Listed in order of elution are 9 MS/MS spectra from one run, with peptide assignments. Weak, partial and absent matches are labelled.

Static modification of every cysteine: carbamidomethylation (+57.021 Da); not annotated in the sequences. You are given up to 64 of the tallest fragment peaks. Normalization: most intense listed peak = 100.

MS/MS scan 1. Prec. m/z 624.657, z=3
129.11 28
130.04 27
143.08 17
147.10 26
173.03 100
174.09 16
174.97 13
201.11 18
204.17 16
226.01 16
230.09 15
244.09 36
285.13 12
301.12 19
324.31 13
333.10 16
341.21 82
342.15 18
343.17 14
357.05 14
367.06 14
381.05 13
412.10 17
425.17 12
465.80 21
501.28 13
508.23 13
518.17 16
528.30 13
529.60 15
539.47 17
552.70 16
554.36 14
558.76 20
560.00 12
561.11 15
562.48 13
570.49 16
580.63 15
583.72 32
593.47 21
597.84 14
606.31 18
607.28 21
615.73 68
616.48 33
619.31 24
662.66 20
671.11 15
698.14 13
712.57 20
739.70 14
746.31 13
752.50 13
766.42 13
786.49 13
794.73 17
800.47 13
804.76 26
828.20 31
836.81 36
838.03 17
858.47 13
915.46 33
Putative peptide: TVTVK[Methyl]EDQVM[Oxidation]QQNPPK
Probability correct: 65%
Alternative assignments: TVTVKED[Methyl]QVM[Oxidation]QQNPPK (prob. 15%); TVTVKE[Methyl]DQVM[Oxidation]QQNPPK (prob. 10%)
The doubt is over which residue is modified.
Protein match: Myosin-7 (MYH7, P12883)
Measured neutral mass: 1870.949 Da
Fragment ions (best match): 129.11 = y1-H2O, 147.10 = y1, 173.03 = a2, 201.11 = b2, 244.09 = y2, 341.21 = y3, 508.23 = b9^2+, 766.42 = b13^2+, 836.81 = y14^2+, 858.47 = y7, 915.46 = b8

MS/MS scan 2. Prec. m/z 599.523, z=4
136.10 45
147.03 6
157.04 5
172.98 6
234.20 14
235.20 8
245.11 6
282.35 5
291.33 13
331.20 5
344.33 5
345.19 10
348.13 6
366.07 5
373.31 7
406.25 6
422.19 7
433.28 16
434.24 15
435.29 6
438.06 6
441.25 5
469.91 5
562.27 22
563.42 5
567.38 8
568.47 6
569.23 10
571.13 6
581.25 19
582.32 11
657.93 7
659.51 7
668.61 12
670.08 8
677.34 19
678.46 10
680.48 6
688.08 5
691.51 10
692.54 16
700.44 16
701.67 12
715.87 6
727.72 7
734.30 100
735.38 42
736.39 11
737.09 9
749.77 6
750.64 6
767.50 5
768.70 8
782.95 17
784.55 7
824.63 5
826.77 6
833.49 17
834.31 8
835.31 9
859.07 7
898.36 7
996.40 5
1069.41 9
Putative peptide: [Formyl]-HQGVMVGM[Oxidation]GQKDSYVGDEAQSK
Probability correct: 75%
Measured neutral mass: 2394.063 Da
Fragment ions: 136.10 = immonium Y, 147.03 = y1, 234.20 = y2, 291.33 = b5^2+, 345.19 = y3-NH3, 422.19 = a4, 433.28 = y4, 562.27 = y5, 563.42 = y5 isotope, 581.25 = b5, 677.34 = y6, 678.46 = y6 isotope, 691.51 = b13-H2O^2+, 700.44 = b13^2+, 734.30 = y7, 735.38 = y7 isotope, 833.49 = y8, 834.31 = y8 isotope, 996.40 = y9, 1069.41 = b10

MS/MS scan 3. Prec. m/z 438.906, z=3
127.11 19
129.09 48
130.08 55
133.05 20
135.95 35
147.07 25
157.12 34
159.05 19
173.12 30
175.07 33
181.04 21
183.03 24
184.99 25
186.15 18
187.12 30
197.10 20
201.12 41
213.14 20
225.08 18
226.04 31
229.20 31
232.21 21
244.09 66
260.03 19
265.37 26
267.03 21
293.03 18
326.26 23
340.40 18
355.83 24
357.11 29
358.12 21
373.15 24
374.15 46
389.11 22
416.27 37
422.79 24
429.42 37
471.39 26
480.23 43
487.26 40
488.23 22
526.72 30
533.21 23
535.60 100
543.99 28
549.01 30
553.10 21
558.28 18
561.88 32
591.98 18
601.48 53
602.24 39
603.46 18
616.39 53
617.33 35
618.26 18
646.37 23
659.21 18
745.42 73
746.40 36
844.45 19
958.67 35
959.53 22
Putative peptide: IDQNVEELK[Methyl]GR
Probability correct: 90%
Modified residues: methylation on K9
Molecular formula: C55H95N17O20
Share of listed intensity explained: 35%
Backbone bonds with an ion: 10 of 10
Protein match: Apolipoprotein A-IV (APOA4, P06727)
Measured neutral mass: 1313.696 Da
Fragment ions: 157.12 = y1-H2O, 175.07 = y1, 201.12 = a2, 229.20 = b2, 232.21 = y2, 357.11 = b3, 373.15 = y6^2+, 374.15 = y3, 422.79 = y7^2+, 480.23 = y8^2+, 487.26 = y4, 543.99 = y9^2+, 601.48 = y10^2+, 616.39 = y5, 745.42 = y6, 746.40 = y6 isotope, 844.45 = y7, 958.67 = y8, 959.53 = y8 isotope

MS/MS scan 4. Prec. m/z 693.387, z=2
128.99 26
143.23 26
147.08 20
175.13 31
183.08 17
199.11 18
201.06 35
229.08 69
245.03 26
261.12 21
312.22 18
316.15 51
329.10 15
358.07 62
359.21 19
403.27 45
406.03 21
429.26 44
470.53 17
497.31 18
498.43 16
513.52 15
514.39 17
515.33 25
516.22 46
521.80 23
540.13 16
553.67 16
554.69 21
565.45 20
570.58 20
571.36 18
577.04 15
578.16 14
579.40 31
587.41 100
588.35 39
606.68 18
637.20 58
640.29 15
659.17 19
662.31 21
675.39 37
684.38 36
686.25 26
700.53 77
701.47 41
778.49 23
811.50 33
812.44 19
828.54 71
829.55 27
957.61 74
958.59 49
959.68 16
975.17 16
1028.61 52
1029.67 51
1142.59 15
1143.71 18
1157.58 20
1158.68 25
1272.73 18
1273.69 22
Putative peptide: LDEAEQLALK[Methyl]GGK
Probability correct: 45%
Alternative assignments: LDEAEQIALK[Methyl]GGK (prob. 45%)
Mass alone cannot separate the I and L versions.
Measured neutral mass: 1384.759 Da
Fragment ions (best match): 147.08 = y1, 201.06 = a2, 229.08 = b2, 261.12 = y3, 358.07 = b3, 359.21 = b3 isotope, 403.27 = y4, 429.26 = b4, 516.22 = y5, 579.40 = y11^2+, 587.41 = y6, 588.35 = y6 isotope, 637.20 = y12^2+, 684.38 = prec-H2O^2+, 686.25 = b6, 700.53 = y7, 701.47 = y7 isotope, 828.54 = y8, 829.55 = y8 isotope, 957.61 = y9, 958.59 = y9 isotope, 1028.61 = y10, 1157.58 = y11, 1272.73 = y12

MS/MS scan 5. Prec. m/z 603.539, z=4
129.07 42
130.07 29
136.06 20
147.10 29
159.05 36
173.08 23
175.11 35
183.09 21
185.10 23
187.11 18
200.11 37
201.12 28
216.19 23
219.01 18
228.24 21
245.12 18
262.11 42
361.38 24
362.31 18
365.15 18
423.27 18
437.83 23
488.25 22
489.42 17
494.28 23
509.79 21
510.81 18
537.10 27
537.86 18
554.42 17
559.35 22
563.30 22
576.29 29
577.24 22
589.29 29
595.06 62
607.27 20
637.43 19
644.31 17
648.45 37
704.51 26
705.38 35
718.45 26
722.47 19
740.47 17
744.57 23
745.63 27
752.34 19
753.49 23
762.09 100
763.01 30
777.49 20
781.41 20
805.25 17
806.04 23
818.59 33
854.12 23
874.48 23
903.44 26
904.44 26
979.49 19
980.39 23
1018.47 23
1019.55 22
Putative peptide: VQHELDEAEERADIAESQVN[Deamidated]K
Probability correct: 99%
Modified residues: deamidation on N20
Molecular formula: C99H159N29O41
Share of listed intensity explained: 35%
Backbone bonds with an ion: 12 of 20
Measured neutral mass: 2410.127 Da
Fragment ions: 129.07 = y1-H2O, 147.10 = y1, 183.09 = b3^2+, 200.11 = a2, 228.24 = b2, 245.12 = y2-NH3 or y4^2+, 262.11 = y2, 365.15 = b3, 494.28 = b4, 576.29 = y5, 589.29 = b5-H2O, 607.27 = b5, 704.51 = b12^2+, 705.38 = y6, 745.63 = y13^2+, 762.09 = b13^2+, 818.59 = b14^2+, 854.12 = b15^2+

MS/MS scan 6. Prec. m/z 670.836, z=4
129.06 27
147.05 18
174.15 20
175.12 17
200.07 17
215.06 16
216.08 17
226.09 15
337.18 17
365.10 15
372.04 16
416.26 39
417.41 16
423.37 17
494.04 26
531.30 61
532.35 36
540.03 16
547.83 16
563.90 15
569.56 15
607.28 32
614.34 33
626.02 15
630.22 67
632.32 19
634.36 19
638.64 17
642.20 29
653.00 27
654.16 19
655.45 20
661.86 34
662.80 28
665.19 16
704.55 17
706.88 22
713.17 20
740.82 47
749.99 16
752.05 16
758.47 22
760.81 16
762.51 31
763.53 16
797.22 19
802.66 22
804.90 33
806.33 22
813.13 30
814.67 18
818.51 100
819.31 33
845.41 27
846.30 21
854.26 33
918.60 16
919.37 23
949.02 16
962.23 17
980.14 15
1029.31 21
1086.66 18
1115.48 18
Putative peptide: VQHELDEAEERADIAESQVN[Deamidated]KLR
Probability correct: 90%
Modified residues: deamidation on N20
Molecular formula: C111H182N34O43
Share of listed intensity explained: 34%
Backbone bonds with an ion: 12 of 22
Measured neutral mass: 2679.315 Da
Fragment ions: 175.12 = y1, 200.07 = a2, 337.18 = a3, 365.10 = b3, 416.26 = y3, 423.37 = y7^2+, 531.30 = y4, 607.28 = b5, 630.22 = y5, 704.55 = b12^2+, 758.47 = y6, 818.51 = b14^2+, 845.41 = y7, 854.26 = b15^2+, 918.60 = b16^2+, 962.23 = b17^2+, 980.14 = y17^2+

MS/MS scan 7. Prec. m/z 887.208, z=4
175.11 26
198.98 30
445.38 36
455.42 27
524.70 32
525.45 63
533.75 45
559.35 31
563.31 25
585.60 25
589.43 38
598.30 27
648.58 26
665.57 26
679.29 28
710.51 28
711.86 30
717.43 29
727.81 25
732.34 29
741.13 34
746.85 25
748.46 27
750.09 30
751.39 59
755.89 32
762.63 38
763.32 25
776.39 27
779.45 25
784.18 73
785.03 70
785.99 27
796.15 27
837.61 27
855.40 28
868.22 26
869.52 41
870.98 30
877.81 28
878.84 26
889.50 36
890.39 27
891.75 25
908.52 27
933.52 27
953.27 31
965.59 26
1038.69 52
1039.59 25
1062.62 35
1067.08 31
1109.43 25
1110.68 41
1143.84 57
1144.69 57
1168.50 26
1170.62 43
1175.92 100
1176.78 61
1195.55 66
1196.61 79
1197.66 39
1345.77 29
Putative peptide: ARVHVSEEGTEPEAM[Oxidation]LQVLGPKPALPAGTEDTAK isolated at M+1
Probability correct: 65%
Alternative assignments: ARVHVSEEGTEPEAMLQVLGP[Oxidation]KPALPAGTEDTAK isolated at M+1 (prob. 20%)
The doubt is over which residue is modified.
Protein match: Gelsolin (GSN, P06396)
Measured neutral mass: 3544.803 Da (M+1 peak)
Fragment ions (best match): 445.38 = y9^2+, 533.75 = b10^2+, 563.31 = y5 or b5, 598.30 = b11^2+, 717.43 = b20^3+, 746.85 = b14^2+, 750.09 = b21^3+, 779.45 = b7, 889.50 = y9, 908.52 = b8, 965.59 = b9, 1062.62 = y21^2+, 1170.62 = y12, 1175.92 = y23^2+, 1195.55 = b11

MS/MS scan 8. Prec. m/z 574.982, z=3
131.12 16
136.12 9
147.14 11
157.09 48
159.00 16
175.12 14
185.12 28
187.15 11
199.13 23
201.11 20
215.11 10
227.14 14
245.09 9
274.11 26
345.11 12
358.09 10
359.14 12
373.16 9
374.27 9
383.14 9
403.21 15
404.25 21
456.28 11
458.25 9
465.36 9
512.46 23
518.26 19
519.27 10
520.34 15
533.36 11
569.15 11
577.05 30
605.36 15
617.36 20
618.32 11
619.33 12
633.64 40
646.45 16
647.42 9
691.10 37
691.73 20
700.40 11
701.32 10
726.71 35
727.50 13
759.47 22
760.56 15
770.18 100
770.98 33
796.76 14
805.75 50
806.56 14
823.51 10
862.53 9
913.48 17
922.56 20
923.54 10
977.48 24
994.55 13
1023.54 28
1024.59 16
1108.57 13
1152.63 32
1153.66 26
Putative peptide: LASADIETYLLEK[Methyl]SR
Probability correct: 85%
Modified residues: methylation on K13
Molecular formula: C76H127N19O26
Share of listed intensity explained: 54%
Backbone bonds with an ion: 13 of 14
Measured neutral mass: 1721.924 Da
Fragment ions: 136.12 = immonium Y, 157.09 = a2 or y1-H2O, 175.12 = y1, 185.12 = b2, 245.09 = y2-NH3, 404.25 = y3, 458.25 = b5, 512.46 = y8^2+, 533.36 = y4, 569.15 = prec-H2O^3+, 577.05 = y9^2+, 633.64 = y10^2+, 646.45 = y5, 691.10 = y11^2+, 700.40 = b7, 726.71 = y12^2+, 759.47 = y6, 770.18 = y13^2+, 805.75 = y14^2+, 922.56 = y7, 923.54 = y7 isotope, 1023.54 = y8, 1024.59 = y8 isotope, 1152.63 = y9, 1153.66 = y9 isotope

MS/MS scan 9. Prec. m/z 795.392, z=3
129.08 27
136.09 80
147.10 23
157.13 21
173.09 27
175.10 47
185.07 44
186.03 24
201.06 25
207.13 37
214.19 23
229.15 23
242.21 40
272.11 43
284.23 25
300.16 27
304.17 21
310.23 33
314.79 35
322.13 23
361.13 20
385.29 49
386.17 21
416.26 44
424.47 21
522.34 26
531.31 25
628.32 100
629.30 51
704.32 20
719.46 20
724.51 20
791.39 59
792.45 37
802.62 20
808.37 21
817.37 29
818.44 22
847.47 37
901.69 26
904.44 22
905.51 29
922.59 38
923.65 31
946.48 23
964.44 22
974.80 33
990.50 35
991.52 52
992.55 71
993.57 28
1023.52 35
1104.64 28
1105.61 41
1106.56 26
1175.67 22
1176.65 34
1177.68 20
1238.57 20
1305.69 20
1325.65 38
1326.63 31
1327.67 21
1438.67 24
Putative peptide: [Formyl]-KDLYANNVLSGGTTMYPGIADR
Probability correct: 85%
Modified residues: formylation on the N-terminus
Molecular formula: C103H162N28O35S
Share of listed intensity explained: 48%
Backbone bonds with an ion: 15 of 21
Measured neutral mass: 2383.154 Da
Fragment ions: 129.08 = a1, 136.09 = immonium Y, 157.13 = b1, 175.10 = y1, 272.11 = b2, 310.23 = b5^2+, 314.79 = y6^2+, 361.13 = y3, 385.29 = b3, 424.47 = b7^2+, 531.31 = y5, 628.32 = y6, 629.30 = y6 isotope, 791.39 = y7, 792.45 = y7 isotope, 847.47 = b7, 904.44 = y8-H2O, 905.51 = y8-NH3, 922.59 = y8, 946.48 = b8, 1023.52 = y9, 1105.61 = b21^2+, 1238.57 = y12, 1325.65 = y13, 1326.63 = y13 isotope, 1438.67 = y14

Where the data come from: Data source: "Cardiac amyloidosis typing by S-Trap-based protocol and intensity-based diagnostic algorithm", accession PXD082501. Biological source: Homo sapiens. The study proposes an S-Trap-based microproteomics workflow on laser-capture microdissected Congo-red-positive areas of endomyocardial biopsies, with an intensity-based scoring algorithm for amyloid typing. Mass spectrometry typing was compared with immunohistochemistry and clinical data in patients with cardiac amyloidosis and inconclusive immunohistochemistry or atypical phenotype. Conditions of this sample: material: endomyocardial biopsy, amyloid-rich microdissected area; clinical group: cardiac amyloidosis; extract: S-Trap tryptic digest. Protein cleavage by trypsin. Fragmentation by HCD; spectra measured on Orbitrap Fusion. Fragments were measured at unit resolution, so match them within 0.5 m/z.